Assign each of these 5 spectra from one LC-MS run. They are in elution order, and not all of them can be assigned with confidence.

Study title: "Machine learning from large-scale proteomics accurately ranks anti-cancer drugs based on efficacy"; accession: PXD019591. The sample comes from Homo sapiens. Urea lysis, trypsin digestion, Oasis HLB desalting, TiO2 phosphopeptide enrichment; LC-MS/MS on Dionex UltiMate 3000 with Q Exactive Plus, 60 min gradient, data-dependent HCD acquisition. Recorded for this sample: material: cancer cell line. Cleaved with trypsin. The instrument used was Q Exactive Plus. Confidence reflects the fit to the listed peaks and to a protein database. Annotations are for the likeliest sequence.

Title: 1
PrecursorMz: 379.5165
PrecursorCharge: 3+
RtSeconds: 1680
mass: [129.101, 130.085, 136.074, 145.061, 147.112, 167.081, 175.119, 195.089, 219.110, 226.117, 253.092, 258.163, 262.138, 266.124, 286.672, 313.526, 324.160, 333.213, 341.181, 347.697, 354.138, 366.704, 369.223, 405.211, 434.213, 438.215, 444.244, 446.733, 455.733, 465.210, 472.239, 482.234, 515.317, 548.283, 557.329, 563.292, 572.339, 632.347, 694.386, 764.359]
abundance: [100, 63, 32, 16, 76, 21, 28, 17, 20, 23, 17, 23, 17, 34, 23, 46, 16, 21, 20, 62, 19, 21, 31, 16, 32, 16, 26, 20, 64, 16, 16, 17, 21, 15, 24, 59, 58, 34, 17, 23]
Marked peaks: 129.101 is y1-H2O, 147.112 is y1, 455.733 is y8-H3PO4++, 130.085 is y1-NH3, 347.697 is y6-H3PO4++, 444.244 is y4-H3PO4, 557.329 is y5-H3PO4, 446.733 is b8-H3PO4++, 354.138 is internal-TDH, 262.138 is y2, 482.234 is b4, 694.386 is y6-H3PO4, 465.210 is b4-NH3, 405.211 is y7-H3PO4++
Possible sequences:
1. KTDHLS(+79.97)LDK [99%]
PTMs: phosphorylation on S6; Chemical formula: C45H78N13O19P; Calculated mass: 1135.5275 Da; Bonds covered: 3 of 8; Species: Homo sapiens

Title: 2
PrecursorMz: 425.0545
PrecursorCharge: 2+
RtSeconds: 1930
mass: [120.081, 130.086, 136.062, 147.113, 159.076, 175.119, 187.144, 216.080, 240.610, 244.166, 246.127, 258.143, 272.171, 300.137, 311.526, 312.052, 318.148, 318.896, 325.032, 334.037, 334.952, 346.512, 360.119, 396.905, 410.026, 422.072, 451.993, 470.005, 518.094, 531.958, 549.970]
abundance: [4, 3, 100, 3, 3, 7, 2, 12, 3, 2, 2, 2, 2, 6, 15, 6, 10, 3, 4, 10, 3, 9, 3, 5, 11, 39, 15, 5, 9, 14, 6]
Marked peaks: -
Possible sequences: no reliable match

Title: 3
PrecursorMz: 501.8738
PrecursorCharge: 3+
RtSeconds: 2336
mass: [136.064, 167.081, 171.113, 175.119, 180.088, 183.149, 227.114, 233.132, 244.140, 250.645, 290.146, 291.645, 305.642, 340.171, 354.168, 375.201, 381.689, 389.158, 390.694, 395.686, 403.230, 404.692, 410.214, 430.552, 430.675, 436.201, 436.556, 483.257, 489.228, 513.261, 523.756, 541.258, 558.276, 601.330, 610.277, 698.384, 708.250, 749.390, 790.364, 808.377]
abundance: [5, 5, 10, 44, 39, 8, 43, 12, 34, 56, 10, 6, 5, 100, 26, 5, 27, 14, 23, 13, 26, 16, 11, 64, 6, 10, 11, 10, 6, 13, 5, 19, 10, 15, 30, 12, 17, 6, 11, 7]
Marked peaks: -
Possible sequences: no reliable match

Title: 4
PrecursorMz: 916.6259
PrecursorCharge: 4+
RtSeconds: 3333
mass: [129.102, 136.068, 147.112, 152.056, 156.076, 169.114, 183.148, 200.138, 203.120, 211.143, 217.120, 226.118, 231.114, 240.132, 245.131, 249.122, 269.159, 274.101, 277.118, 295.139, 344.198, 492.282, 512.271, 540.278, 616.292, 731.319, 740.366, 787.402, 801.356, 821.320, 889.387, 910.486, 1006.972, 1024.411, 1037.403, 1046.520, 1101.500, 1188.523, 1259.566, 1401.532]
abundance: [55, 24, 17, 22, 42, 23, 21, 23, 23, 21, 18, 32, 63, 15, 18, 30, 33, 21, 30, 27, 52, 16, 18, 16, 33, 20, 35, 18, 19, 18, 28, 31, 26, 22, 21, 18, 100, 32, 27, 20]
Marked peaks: -
Possible sequences: none found

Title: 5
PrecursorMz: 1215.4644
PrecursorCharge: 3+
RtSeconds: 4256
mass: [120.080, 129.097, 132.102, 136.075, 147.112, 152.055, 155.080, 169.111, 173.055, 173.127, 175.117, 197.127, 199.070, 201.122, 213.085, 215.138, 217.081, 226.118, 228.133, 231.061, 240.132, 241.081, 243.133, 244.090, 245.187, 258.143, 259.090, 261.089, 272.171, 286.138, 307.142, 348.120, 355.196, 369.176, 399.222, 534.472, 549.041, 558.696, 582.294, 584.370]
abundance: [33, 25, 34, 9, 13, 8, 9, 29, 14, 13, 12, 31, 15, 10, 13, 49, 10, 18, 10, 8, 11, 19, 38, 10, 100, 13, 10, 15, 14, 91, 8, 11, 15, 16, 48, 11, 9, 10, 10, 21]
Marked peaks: -
Possible sequences: no confident match